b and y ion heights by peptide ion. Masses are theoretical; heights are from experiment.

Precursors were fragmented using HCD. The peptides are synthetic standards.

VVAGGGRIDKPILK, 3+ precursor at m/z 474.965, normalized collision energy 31
147.1128	3	y1
199.1441	14	b2
260.1969	6	y2
270.1812	1	b3
327.2027	1	b4
373.2809	1	y3
470.3337	2	y4
520.3348	1	y9^2
577.3562	13	y11^2
598.4286	3	y5
612.8748	100	y12^2
662.4090	15	y13^2
713.4556	1	y6
826.5397	1	y7
1153.7052	1	y11

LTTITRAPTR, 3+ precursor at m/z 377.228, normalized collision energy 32
175.1190	28	y1
215.1390	14	b2
276.1666	1	y2
300.6824	3	y5^2
316.1867	1	b3
351.2063	12	y6^2
373.2194	9	y3
407.7483	17	y7^2
444.2565	15	y4
458.2722	93	y8^2
478.2822	3	b9^2
508.7960	100	y9^2
600.3576	1	y5
701.4053	1	y6
814.4894	3	y7

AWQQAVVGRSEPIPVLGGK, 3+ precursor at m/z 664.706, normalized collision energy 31
147.1128	7	y1
204.1343	11	y2
258.1237	66	b2
261.1557	29	y3
285.6841	5	y6^2
374.2398	30	y4
386.1823	11	b3
514.2408	6	b4
570.3610	66	y6
576.8404	3	y11^2
585.2780	8	b5
605.3511	40	y12^2
654.8853	37	y13^2
684.3464	4	b6
704.4196	47	y14^2
739.9381	69	y15^2
780.4978	26	y8
803.9674	100	y16^2
866.4807	15	b16^2
867.9967	93	y17^2
1209.6949	3	y12
1212.6119	4	b11

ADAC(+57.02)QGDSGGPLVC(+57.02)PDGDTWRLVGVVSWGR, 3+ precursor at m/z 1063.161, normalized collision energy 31
175.1190	14	y1
187.0713	10	b2
232.1404	6	y2
258.1085	11	b3
418.1391	9	b4
505.2518	7	y4
708.3989	34	y12^2
760.4100	13	y7
794.4232	65	y14^2
851.9366	11	y15^2
900.4630	72	y16^2
980.4783	100	y17^2
1030.0126	28	y18^2
1135.0809	25	y20^2
1163.5917	31	y21^2
1192.1024	30	y22^2
1235.6184	52	y23^2
1293.1320	13	y24^2
1321.6426	53	y25^2
1385.6719	11	y26^2
1415.7906	7	y12

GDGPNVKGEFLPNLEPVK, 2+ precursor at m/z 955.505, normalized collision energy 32
147.1128	29	y1
246.1812	12	y2
343.2340	100	y3
472.2766	15	y4
540.2413	18	b6
796.4564	48	y7
869.4803	12	y16^2
1114.5527	33	b11
1242.6729	28	y11
1370.7678	19	y12
1567.7751	9	b15